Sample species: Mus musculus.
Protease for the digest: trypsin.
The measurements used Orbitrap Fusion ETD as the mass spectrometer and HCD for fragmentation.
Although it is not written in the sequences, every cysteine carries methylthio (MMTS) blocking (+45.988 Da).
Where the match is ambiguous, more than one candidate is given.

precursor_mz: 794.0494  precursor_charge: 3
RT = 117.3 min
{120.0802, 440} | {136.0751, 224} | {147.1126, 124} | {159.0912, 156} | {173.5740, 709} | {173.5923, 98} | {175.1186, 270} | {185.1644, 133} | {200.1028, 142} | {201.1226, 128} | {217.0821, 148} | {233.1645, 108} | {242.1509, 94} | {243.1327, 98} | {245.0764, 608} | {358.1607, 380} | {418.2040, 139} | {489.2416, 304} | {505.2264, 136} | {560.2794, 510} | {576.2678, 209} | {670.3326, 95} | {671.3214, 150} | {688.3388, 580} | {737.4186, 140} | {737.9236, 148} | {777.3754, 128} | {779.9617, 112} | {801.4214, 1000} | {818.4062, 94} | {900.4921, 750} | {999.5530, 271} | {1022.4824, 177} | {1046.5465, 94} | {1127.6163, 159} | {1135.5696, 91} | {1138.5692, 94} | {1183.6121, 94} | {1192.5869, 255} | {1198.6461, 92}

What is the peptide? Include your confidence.
DELFALEQSCAQVVLQAANER
Assignment confidence: confident

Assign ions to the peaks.
Imm-F at 120.0802; y1 at 175.1186; int AQ at 200.1028; a2 at 217.0821; int LQ at 242.1509; int EL at 243.1327; b2 at 245.0764; b3 at 358.1607; y3 at 418.2040; y4 at 489.2416; b4 at 505.2264; y5 at 560.2794; b5 at 576.2678; y6-H2O at 670.3326; y6 at 688.3388; y7 at 801.4214; y8 at 900.4921; y9 at 999.5530; y10 at 1127.6163; y11 at 1198.6461

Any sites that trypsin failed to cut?
Zero missed sites.

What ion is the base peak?
The peak at m/z 801.4214 belongs to y7, i.e. the last 7 residues (LQAANER), charge 1+.

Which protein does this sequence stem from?
Fascin (Fscn1, Q61553), residues 251 to 271.

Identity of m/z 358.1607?
At m/z 358.1607: b3, corresponding to the first 3 residues (DEL), charge 1+.